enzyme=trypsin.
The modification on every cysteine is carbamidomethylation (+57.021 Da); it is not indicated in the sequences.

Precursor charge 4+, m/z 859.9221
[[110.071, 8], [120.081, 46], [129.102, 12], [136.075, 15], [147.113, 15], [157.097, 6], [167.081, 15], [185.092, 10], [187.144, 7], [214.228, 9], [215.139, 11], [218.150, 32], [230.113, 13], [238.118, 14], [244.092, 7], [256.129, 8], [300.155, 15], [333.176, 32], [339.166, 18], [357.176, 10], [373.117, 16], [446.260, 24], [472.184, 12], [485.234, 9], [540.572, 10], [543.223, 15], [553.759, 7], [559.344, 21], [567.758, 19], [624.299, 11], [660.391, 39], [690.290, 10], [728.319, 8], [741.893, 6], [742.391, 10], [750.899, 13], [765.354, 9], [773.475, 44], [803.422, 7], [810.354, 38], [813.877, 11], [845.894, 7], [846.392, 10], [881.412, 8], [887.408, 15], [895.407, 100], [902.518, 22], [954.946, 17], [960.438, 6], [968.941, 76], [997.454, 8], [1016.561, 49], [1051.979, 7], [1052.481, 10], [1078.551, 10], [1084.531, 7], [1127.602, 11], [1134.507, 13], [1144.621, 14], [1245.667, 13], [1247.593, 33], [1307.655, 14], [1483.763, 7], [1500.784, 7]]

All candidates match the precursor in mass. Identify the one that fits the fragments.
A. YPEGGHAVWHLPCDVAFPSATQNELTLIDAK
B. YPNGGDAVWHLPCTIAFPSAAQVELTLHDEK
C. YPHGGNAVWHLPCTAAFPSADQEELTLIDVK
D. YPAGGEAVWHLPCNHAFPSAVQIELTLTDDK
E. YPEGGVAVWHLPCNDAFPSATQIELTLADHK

It is A, YPEGGHAVWHLPCDVAFPSATQNELTLIDAK.

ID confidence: near certain
Explained peaks:
m/z 895.407: b16(2+)
m/z 968.941: b17(2+)
m/z 1016.561: y9
m/z 120.081: F immonium
m/z 773.475: y7
m/z 660.391: y6
m/z 810.354: b14(2+)
m/z 1247.593: b11
m/z 333.176: y3
m/z 218.150: y2
m/z 446.260: y4
m/z 902.518: y8
m/z 559.344: y5
m/z 567.758: b10(2+)
m/z 339.166: internal NEL-H2O
m/z 373.117: internal PCD
m/z 300.155: internal IDA
m/z 167.081: internal PS-H2O
m/z 136.075: Y immonium
m/z 543.223: internal PCDVA
m/z 147.113: y1
m/z 238.118: internal PSA-H2O
m/z 1144.621: y10
m/z 750.899: y14(2+)
m/z 1245.667: y11
m/z 1134.507: b10
m/z 230.113: internal TQ
m/z 472.184: internal PCDV
m/z 129.102: y1-H2O
m/z 1127.602: y10-NH3
m/z 624.299: b11(2+)
m/z 215.139: internal LT
m/z 185.092: internal PS
m/z 1052.481: b19-H2O(2+)+i
m/z 690.290: internal PCDVAF
m/z 357.176: internal NEL
m/z 742.391: y14-NH3(2+)
m/z 540.572: b14(3+)
m/z 485.234: internal QNEL
m/z 997.454: b9
m/z 110.071: H immonium
m/z 256.129: internal PSA
m/z 1500.784: y14
m/z 244.092: internal NE
m/z 1051.979: b19-H2O(2+)
m/z 187.144: internal LT-CO
m/z 1483.763: y14-NH3
m/z 741.893: y14-H2O(2+)
m/z 157.097: internal PS-CO